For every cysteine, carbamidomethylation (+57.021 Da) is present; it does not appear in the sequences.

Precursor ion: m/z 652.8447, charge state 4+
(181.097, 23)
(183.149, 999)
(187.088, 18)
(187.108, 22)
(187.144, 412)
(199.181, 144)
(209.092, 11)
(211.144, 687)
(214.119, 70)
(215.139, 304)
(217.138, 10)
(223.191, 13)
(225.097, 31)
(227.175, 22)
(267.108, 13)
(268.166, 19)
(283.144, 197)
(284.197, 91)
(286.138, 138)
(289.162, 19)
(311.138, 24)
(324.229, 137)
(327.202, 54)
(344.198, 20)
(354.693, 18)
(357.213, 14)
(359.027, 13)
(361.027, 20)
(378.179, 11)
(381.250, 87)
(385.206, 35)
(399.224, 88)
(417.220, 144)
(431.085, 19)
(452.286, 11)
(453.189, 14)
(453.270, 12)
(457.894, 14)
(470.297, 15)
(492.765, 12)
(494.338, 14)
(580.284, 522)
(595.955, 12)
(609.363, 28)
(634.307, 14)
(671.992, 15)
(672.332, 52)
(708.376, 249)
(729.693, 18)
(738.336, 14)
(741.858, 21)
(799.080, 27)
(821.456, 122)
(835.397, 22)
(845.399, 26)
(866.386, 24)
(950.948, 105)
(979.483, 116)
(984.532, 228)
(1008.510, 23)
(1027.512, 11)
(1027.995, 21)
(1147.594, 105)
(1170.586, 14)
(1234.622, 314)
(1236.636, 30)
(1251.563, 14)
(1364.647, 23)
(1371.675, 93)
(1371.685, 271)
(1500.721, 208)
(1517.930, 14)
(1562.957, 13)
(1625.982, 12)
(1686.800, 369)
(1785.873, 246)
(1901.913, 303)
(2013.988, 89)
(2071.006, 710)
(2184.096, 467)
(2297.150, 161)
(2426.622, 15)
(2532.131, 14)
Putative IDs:
1. LTPLLGLDVWEHSYYLKYQNR	0.99
Modified residues: none
Elemental formula: C123H182N30O33
Calculated mass: 2607.3486 Da
Error: +0.4 ppm
Matched intensity: 84%
Bonds covered: 18 of 20
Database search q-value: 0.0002
Source protein: Superoxide dismutase (sodA, A0A060HP82)
Protein positions: 172-192
Precursor neutral mass: 2607.350 Da
Residues whose order the peaks leave open: L1-T2, N20-R21
Assigned peaks: 183.15 [internal-PL-28] | 2071.01 [y(16)] | 211.14 [internal-PL] | 580.28 [y(4)] | 2184.10 [y(17)] | 187.14 [a(2)] | 1686.80 [y(12)] | 1234.62 [y(9)] | 215.14 [b(2)] | 1371.69 [y(10)] | 708.38 [y(5)] | 1785.87 [y(13)] | 984.53 [y(7)] | 1500.72 [y(11)] | 2297.15 [y(18)] | 417.22 [y(3)] | 199.18 [internal-LL-28] | 286.14 [internal-GLD] | 324.23 [internal-PLL] | 821.46 [y(6)] | 1147.59 [y(8)] | 950.95 [y(14)^2] | 284.20 [a(3)] | 2013.99 [y(15)] | 399.22 [internal-LGLD] | 381.25 [internal-PLLG] | 385.21 [internal-GLDV] | 225.10 [internal-HS] | 609.36 [internal-PLLGLD] | 835.40 [y(12)-17^2] | 227.18 [internal-LL] | 741.86 [y(11)-18^2] | 289.16 [y(2)] | 354.69 [y(5)^2] | 671.99 [y(15)^3] | 494.34 [internal-PLLGL] | 457.89 [y(10)^3] | 453.19 [internal-WEH] | 634.31 [y(14)^3] | 267.11 [internal-EH] | 595.96 [y(13)^3] | 492.77 [y(7)^2] | 1027.51 [y(16)-17^2]

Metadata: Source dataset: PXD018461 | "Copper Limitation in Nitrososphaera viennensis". Biological source: Nitrososphaera viennensis EN76. The sample: strain: EN76; material: cells; treatment: copper limitation (TETA chelator); time: 13 days; extract: TRIzol protein extract. The protease used was trypsin. Instrument used: Q Exactive Plus. The peak lists were processed by MaxQuant, which moves fragments of known charge to their 1+ m/z.